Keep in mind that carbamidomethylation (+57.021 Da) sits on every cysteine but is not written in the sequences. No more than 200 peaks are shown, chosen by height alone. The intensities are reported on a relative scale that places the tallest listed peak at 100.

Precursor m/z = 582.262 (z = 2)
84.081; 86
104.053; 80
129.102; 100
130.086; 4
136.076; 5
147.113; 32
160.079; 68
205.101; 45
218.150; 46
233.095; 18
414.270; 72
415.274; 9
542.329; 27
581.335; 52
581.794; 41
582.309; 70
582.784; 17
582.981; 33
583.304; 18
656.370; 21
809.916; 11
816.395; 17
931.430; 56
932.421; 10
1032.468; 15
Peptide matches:
- MTDCNGAPVAK | near certain
Modifications: only the fixed ones
Theoretical neutral mass: 1162.5111 Da
Share of listed intensity explained: 66%
Cleavages seen: 8 of 10
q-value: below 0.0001
From protein: Nicotinate phosphoribosyltransferase (pncB, Q88DF7)
Residues: 362-372
Matched peaks:
mz,ion
147.113,y1 +K
218.150,y2 +A
414.270,y4 +PV
542.329,y6 +GA
656.370,y7 +N
816.395,y8 +C
931.430,y9 +D
1032.468,y10 +T
233.095,b2 +MT
129.102,y1-H2O
130.086,y1-NH3
205.101,a2
84.081,immonium K-NH3
104.053,immonium M
415.274,y4 iso1

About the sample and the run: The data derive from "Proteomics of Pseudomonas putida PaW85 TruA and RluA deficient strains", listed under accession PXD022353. Sample source (organism): Pseudomonas putida KT2440. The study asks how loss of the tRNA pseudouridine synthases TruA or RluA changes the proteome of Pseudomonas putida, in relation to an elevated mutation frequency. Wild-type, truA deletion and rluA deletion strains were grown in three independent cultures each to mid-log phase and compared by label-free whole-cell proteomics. The peptides come from proteins digested with trypsin. Measurements were performed with LTQ Orbitrap XL as the instrument.